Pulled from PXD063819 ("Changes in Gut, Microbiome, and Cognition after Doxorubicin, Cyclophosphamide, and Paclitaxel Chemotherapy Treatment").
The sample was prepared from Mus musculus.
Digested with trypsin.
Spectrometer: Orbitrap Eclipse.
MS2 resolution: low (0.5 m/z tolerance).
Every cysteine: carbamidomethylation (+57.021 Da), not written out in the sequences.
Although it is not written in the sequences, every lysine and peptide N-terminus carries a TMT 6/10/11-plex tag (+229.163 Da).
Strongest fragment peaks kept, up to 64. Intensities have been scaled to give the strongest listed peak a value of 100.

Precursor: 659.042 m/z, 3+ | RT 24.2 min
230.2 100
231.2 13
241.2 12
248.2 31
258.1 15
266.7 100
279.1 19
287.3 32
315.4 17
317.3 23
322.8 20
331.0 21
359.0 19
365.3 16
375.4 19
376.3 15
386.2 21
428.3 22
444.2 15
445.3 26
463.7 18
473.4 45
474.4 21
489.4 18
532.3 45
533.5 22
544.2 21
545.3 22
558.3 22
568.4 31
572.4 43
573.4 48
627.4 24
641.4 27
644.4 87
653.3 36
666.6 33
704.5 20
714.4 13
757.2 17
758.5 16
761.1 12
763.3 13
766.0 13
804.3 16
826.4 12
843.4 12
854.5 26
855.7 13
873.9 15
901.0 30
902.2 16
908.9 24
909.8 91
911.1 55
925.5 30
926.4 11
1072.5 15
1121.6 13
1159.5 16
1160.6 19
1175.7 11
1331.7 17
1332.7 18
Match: SQQAPLAFQAGDKR (confidence 99%)
Modified residues: only the fixed ones; Molecular formula: C81[13C]8H145N23[15N]2O25; Monoisotopic mass: 1974.1053 Da; Protein match: Chondroitin sulfate proteoglycan 4 (Cspg4, Q8VHY0); Location: 235-248; Taxon: Mus musculus; Measured neutral mass: 1974.104 Da; Order not fixed by the main ion series: P5-L6, Q9-A10, G11-D12
Ions assigned: {"266.7": "y2++", "644.4": "b4", "573.4": "b3", "532.3": "y2", "653.3": "prec-H2O+++", "666.6": "y10++", "287.3": "b3++", "925.5": "b7", "901.0": "b13++", "854.5": "b6", "445.3": "b2", "627.4": "b4-NH3 or b10-H2O++", "317.3": "b1", "428.3": "b2-NH3", "545.3": "a3", "704.5": "y4", "1331.7": "y10", "1072.5": "b8", "766.0": "y12++", "1121.6": "y8", "855.7": "b6 13C", "926.4": "b7 13C"}